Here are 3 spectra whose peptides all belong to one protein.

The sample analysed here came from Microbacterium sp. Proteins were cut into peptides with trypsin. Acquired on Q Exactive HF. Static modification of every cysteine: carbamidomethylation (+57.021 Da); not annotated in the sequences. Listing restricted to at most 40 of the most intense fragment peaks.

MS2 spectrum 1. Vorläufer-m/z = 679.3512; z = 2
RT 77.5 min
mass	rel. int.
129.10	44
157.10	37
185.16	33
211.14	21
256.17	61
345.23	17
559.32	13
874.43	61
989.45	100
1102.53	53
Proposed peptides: {"GVVIDGEEVDLGR": "firm, 99%"}
Identified fragments: a_2 (129.10) | b_2 (157.10) | b_3 (256.17) | y_3 (345.23) | y_5 (559.32) | y_8 (874.43) | y_9 (989.45) | y_10 (1102.53)

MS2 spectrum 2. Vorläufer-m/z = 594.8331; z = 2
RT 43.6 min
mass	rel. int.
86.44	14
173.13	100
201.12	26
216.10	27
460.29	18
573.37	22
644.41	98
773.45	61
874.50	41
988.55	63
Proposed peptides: {"VTNTEAISVVR": "firm, 99%"}
Identified fragments: a_2 (173.13) | b_2 (201.12) | internal-TN (216.10) | y_4 (460.29) | y_5 (573.37) | y_6 (644.41) | y_7 (773.45) | y_8 (874.50) | y_9 (988.55)

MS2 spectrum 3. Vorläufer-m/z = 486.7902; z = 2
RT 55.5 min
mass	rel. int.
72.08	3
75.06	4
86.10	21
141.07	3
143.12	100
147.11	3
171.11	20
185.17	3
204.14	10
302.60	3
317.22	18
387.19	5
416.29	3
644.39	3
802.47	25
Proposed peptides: {"GIGTEVVLGK": "firm, 99%"}
Identified fragments: imm. V (72.08) | imm. L/I (86.10) | a_2 (143.12) | y_1 (147.11) | b_2 (171.11) | y_2 (204.14) | y_3 (317.22) | internal-GTEV (387.19) | y_4 (416.29) | y_6 (644.39) | y_8 (802.47)

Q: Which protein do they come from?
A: Acetylglutamate kinase (argB, A0ACD4B9X3, Microbacterium maritypicum).

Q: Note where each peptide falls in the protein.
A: VTNTEAISVVR (95-105), GVVIDGEEVDLGR (144-156), GIGTEVVLGK (291-300).

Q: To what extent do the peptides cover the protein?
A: They account for 34 of the protein's 305 residues (11%).